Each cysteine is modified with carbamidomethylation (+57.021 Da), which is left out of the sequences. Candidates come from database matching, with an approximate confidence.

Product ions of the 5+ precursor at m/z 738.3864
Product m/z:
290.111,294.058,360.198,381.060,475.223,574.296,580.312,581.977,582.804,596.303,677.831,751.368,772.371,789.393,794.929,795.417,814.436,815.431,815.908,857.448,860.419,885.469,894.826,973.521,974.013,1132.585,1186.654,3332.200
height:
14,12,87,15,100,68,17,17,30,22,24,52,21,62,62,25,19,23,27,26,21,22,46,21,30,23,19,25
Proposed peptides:
  KGPQVRDWSHYFKIIEDLRAQIFANTVDNAR [highly likely]
Monoisotopic mass: 3686.9070 Da
Error: -3.1 ppm
Intensity explained: 61%
Protein match: Keratin, type I cytoskeletal 18 (KRT18, P05783)
Protein positions: 119-149
Neutral mass: 3686.896 Da
Peaks accounted for: y3 at 360.198; y4 at 475.223; y5 at 574.296; b10++ at 596.303; b11++ at 677.831; b12++ at 751.368; y7-NH3 at 772.371; y7 at 789.393; y14++ at 794.929; b13++ at 815.431; y8 at 860.419; y17++ at 973.521

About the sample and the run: Biological source: Homo sapiens. Sample details: material: colon mucosa biopsy; clinical group: rheumatoid arthritis, gastrointestinal healthy; method: label-free LC-MS/MS, Q Exactive Plus, positive DDA. The digesting enzyme was trypsin. Spectra were acquired by HCD fragmentation.